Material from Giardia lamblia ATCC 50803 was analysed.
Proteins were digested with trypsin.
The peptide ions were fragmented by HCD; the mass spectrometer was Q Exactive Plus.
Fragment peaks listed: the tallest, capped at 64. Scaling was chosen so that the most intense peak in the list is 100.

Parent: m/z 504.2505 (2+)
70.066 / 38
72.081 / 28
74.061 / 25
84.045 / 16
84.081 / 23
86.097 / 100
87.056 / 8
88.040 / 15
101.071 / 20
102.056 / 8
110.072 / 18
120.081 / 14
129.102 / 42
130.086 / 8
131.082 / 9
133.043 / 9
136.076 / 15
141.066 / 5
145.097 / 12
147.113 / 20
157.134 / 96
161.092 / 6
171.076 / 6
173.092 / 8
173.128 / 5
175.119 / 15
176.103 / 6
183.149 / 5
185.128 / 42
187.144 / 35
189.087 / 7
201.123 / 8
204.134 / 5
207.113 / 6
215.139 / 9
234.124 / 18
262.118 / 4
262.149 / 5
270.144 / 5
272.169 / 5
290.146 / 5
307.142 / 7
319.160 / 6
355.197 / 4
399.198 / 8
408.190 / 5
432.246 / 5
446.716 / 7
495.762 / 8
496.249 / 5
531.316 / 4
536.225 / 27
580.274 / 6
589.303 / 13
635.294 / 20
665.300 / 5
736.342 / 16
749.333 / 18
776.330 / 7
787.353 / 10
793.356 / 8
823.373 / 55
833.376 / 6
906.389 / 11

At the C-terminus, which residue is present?
The residue is arginine (R).

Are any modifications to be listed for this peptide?
Yes (carbamidomethylation on C7).

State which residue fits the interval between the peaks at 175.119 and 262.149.
The separation is 87.030, consistent with serine (S) at residue mass 87.032.

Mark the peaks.
- y1 +R, 175.119
- y2 +S, 262.149
- y4 +NC(+57.02), 536.225
- y5 +V, 635.294
- y6 +T, 736.342
- y7 +S, 823.373
- b2 +AL, 185.128
- b8, 833.376
- b4-H2O, 355.197
- a2, 157.134
- internal ST-CO, 161.092
- internal ST-H2O, 171.076
- internal LS-CO, 173.128
- internal ST, 189.087
- internal LS, 201.123
- imm V, 72.081
- imm T, 74.061
- imm L/I, 86.097
- imm N, 87.056
- imm C(cam), 133.043

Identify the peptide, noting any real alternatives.
ALSTVNC(+57.02)SR (confidence 99%)

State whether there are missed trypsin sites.
No.

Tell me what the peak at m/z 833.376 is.
The ion b8 accounts for m/z 833.376: the first 8 residues (ALSTVNCS), charge 1+.